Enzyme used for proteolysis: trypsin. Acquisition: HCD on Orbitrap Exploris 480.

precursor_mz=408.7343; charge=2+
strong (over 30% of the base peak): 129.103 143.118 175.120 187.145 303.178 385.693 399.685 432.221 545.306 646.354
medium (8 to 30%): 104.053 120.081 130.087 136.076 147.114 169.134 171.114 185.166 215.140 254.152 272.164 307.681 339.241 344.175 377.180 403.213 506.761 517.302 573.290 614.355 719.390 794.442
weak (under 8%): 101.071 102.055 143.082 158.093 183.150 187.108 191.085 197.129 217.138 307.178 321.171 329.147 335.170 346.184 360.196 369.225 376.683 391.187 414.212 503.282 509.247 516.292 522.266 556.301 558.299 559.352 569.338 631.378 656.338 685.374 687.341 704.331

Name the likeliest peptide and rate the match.
GLTIEGAR
Match confidence: 99%

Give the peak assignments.
y4 (432.221), y6 (646.354), a2 (143.118), y5 (545.306), y1 (175.120), int LT-CO (187.145), y3 (303.178), b2 (171.114), b3 (272.164), b3-H2O (254.152), int LT (215.140), y4-H2O (414.212), int LT-H2O (197.129), imm. E (102.055), y1-NH3 (158.093)

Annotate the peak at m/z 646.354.
You are looking at y6 at m/z 646.354, which corresponds to the last 6 residues (TIEGAR), charge 1+.

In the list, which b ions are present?
b2 and b3.